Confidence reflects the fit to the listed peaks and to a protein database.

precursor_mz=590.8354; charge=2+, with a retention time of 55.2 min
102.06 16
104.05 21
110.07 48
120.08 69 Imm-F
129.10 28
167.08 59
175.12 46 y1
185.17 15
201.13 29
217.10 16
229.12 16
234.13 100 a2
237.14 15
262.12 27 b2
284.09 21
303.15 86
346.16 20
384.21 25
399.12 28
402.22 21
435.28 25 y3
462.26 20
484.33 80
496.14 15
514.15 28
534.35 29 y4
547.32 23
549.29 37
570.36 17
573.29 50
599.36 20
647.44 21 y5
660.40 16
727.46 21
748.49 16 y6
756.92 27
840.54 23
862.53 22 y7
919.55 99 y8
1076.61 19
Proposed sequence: NFGNTLVFIR
Confidence: high, 99%
Modified residues: none
Formula: C55H85N15O14
Monoisotopic mass: 1179.6400 Da
Precursor mass error: +13.7 ppm
Explained intensity: 35%
Residues whose order the peaks leave open: N1-F2, F8-I9
Apparently also in the isolation window: EMDEEWLLKDPIVR [z=3] - y4 484.33, y5 599.36, y6 727.46, y7 840.54

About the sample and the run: Experimental condition: material: bacterial cells; medium: meat simulation medium; time: exponential growth phase. Cleaved with trypsin. The spectra come from Q Exactive HF-X, and fragmentation was by HCD.